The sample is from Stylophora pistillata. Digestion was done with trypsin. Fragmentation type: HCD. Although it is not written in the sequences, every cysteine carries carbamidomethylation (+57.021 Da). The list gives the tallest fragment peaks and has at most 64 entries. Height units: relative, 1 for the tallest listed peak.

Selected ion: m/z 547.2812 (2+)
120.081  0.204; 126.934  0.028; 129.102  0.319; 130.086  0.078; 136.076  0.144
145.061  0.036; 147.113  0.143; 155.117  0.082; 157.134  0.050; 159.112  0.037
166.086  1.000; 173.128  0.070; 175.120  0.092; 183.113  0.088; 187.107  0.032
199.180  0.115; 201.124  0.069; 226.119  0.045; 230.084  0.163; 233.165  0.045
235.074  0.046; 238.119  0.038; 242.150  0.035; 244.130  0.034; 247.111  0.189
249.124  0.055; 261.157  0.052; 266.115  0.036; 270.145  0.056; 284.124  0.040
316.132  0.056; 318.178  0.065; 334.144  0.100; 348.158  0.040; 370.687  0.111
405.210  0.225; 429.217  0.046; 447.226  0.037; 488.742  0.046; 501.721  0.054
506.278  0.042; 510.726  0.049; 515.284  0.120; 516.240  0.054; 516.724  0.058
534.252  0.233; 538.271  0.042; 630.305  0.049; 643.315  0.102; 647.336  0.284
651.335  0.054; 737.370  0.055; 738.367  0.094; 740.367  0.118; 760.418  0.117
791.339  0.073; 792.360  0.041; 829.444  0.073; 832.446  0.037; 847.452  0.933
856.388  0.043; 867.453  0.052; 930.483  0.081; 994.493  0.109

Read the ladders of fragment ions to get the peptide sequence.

The uncharged mass of the precursor at m/z 547.2812 (2+) is 1092.548 Da.

The y series is read from the C-terminus and starts from water plus a proton (19.018):
y1 147.113: +128.095 = K
y2 261.157: +114.044 = N
y3 318.178: +57.021 = G
y4 405.210: +87.032 = S
y5 534.252: +129.042 = E
y6 647.336: +113.084 = L/I
y7 760.418: +113.082 = L/I
y8 847.452: +87.034 = S
y9 994.493: +147.041 = M(+15.99)
From: last y ion; to: whole peptide (MH+); difference: 99.06 = V

b series, read from the N-terminus, starting from a proton (1.007):
b2 247.111: +246.104 = a gap that may be M(+15.99) + V (this step gives no order)
b3 334.144: +87.033 = S
b4 447.226: +113.082 = L/I

VM[Oxidation]SLIESGNK is the matched peptide, and its calculated mass is 1092.549 Da. Caveat: nothing in these steps tells L from I.

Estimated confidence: confident
Marked peaks:
y1-H2O+ 129.102
y1-NH3+ 130.086
int. SG 145.061
y1+ 147.113
int. SL-CO 173.128
b2-CH4SO+ 183.113
int. SL 201.124
int. M[Oxidation]S 235.074
y2-NH3+ 244.130
b2+ 247.111
y2+ 261.157
b3-CH4SO+ 270.145
b3-H2O+ 316.132
y3+ 318.178
b3+ 334.144
int. M[Oxidation]SL 348.158
y4+ 405.210
b4-H2O+ 429.217
b4+ 447.226
y9-H2O++ 488.742
precursor-CH4SO++ 515.284
y5-H2O+ 516.240
y5+ 534.252
precursor-H2O++ 538.271
y6-NH3+ 630.305
y6+ 647.336
y7+ 760.418
y8-H2O+ 829.444
y8+ 847.452
y9-CH4SO+ 930.483
y9+ 994.493